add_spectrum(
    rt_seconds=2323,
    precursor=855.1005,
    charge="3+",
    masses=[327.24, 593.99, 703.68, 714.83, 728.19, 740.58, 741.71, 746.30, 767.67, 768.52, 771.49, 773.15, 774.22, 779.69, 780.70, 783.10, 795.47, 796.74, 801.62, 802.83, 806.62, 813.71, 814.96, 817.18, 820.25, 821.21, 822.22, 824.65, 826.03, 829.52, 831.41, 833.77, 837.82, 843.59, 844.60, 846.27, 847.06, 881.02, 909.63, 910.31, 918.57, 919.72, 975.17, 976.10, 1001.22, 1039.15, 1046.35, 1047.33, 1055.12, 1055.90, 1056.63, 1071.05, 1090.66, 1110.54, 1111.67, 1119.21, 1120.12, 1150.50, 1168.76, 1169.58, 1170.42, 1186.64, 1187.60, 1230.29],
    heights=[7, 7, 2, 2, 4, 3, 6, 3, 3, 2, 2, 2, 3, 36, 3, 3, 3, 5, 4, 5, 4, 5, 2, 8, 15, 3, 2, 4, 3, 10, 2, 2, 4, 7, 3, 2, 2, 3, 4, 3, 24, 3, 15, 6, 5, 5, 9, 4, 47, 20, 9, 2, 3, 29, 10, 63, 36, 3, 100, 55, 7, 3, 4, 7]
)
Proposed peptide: NIVQC(cam)LEDYEIPLYLSHTVTR (confident)
PTMs: carbamidomethylation on C5
Molecular formula: C114H179N29O36S
Matched intensity: 53%
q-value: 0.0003
Protein: Pyridine nucleotide-disulfide oxidoreductase (B2M23_09215, A0AAC9W302)
Neutral mass: 2562.280 Da
Order not shown by the fragments: N1-I2, E7-I11, P12-R21
Peak labels: 1168.76 -> y19(2+) | 1119.21 -> y18(2+) | 1055.12 -> y17(2+) | 779.69 -> y19(3+) | 1110.54 -> y18-17(2+) or y18-18(2+) | 918.57 -> y15(2+) | 975.17 -> y16(2+) | 829.52 -> a7 | 1046.35 -> y17-18(2+) or y17-17(2+) | 327.24 -> b3 | 593.99 -> y10(2+) | 795.47 -> y7-18 | 1186.64 -> y10

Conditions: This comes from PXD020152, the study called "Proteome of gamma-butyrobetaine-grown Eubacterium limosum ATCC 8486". The sample under study is from Eubacterium limosum. Recorded for this sample: strain: ATCC 8486; genome: CP019962.1; material: cells; treatment: gamma-butyrobetaine as growth substrate; dose: 50 mM; medium: defined anaerobic low salt medium. Proteins were subjected to digestion with trypsin. Measurements were performed with Orbitrap Fusion as the instrument. The fragment scans are low resolution (about ±0.5 m/z).